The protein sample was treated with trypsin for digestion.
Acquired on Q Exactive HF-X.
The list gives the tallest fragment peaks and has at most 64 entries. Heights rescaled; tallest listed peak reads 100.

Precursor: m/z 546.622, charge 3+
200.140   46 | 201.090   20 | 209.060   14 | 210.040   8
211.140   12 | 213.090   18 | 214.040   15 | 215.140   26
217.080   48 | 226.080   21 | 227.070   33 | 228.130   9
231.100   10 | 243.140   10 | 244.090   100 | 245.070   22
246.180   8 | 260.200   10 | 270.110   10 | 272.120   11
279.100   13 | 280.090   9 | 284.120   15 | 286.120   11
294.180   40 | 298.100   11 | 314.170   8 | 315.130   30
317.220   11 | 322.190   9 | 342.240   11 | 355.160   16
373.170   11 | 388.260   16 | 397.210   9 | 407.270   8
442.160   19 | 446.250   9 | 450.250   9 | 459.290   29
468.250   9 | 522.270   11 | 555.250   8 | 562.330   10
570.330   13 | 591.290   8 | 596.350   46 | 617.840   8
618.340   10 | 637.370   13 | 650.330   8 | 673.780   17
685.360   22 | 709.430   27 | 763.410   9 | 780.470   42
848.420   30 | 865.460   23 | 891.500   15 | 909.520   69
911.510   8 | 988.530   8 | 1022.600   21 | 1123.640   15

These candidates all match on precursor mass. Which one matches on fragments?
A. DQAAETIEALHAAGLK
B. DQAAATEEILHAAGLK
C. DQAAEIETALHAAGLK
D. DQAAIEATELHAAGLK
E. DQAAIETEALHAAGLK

DQAAETIEALHAAGLK, listed as A. Matched b and y ions: 13 for A, 8 for B, 11 for C, 8 for D and 10 for E.

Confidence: firm
Peaks accounted for: TI internal (215.14) | b2-H2O (226.08) | b2-NH3 (227.07) | b2 (244.09) | y2 (260.20) | b3-NH3 (298.10) | IEA internal (314.17) | b3 (315.13) | y3 (317.22) | ALH internal (322.19) | AAET internal (373.17) | y4 (388.26) | y9-H2O^2 (446.25) | y5 (459.29) | y11^2 (562.33) | y6 (596.35) | y12-H2O^2 (617.84) | y12-NH3^2 (618.34) | y7 (709.43) | y8 (780.47) | y9-H2O (891.50) | y9 (909.52) | y10 (1022.60) | y11 (1123.64)